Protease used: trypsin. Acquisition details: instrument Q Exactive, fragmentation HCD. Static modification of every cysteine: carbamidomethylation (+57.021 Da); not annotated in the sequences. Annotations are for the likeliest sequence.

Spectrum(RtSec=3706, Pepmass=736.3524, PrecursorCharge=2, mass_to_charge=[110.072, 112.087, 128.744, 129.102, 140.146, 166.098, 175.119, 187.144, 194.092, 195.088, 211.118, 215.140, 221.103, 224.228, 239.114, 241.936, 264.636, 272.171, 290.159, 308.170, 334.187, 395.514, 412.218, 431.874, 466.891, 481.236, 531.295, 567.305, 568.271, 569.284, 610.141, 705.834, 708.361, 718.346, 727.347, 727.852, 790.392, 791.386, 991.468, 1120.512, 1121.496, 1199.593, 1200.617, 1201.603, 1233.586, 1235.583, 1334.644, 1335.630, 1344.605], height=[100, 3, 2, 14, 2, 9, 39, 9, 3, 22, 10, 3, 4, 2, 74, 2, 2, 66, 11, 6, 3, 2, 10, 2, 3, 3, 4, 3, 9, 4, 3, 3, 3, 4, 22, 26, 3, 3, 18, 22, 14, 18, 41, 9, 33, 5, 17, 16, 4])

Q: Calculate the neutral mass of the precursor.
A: 1470.690 Da. Working: subtract the proton mass 1.00728 from the m/z, then multiply by 2.

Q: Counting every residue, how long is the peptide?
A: Residues: 12.

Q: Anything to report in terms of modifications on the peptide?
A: No, none to report.

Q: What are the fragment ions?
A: 110.072 immonium H, 112.087 immonium R-NH3, 175.119 y1, 187.144 int(TI-CO), 211.118 a2, 215.140 int(TI), 221.103 b2-H2O, 239.114 b2, 334.187 b3-H2O, 481.236 b4, 531.295 y4, 727.347 precursor-H2O 2+, 727.852 precursor-NH3 2+, 790.392 y6, 991.468 y8, 1120.512 y9, 1233.586 y10, 1334.644 y11

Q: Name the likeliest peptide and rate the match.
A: HTIENSMQLQDR [0.99]

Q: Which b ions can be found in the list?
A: b2 and b4.

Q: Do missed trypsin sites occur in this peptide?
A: The peptide contains none.